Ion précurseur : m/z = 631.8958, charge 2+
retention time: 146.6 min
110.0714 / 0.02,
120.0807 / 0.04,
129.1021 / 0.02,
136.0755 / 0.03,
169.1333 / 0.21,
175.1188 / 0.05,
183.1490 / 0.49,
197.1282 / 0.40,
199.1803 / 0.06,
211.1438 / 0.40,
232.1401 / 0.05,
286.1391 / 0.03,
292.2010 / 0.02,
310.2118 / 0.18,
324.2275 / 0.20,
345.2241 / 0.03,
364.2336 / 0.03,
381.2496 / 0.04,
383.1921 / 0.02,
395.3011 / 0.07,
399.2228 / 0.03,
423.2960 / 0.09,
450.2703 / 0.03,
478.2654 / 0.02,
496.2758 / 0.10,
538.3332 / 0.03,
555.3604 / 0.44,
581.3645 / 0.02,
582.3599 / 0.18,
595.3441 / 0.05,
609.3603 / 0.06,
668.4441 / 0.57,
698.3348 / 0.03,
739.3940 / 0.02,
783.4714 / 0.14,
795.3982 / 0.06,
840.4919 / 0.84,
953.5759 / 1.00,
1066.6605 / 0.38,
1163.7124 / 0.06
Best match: IPVLGDIPLLGR (0.99)
Modifications: none; Chemical formula: C59H103N15O15; Calculated monoisotopic mass: 1261.7758 Da; Backbone bonds with an ion: 9 of 11; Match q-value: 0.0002; Precursor neutral mass: 1261.777 Da
Ions assigned:
* 953.5759 = y9
* 840.4919 = y8
* 668.4441 = y6
* 183.1490 = a2
* 555.3604 = y5
* 197.1282 = internal PV
* 211.1438 = b2
* 169.1333 = internal PV-CO
* 324.2275 = internal IPL
* 310.2118 = b3
* 783.4714 = y7
* 423.2960 = b4
* 395.3011 = a4
* 175.1188 = y1
* 595.3441 = b6
* 232.1401 = y2
* 381.2496 = internal PLLG
* 538.3332 = y5-NH3
* 399.2228 = internal LGDI
* 345.2241 = y3
* 286.1391 = internal LGD
* 383.1921 = internal GDIP
* 292.2010 = b3-H2O

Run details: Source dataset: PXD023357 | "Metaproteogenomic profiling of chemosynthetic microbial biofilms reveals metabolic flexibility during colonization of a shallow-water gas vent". Conditions of this sample: organism: microbial mat metagenome (Epsilon- and Gammaproteobacteria); material: filamentous microbial biofilm; setting: shallow-water marine gas vent, about 3 m depth; extract: total protein, Laemmli buffer and urea, in-gel trypsin digest; method: label-free nanoLC-MS/MS, C18, Q Exactive HF, data-dependent acquisition. Protein cleavage by trypsin.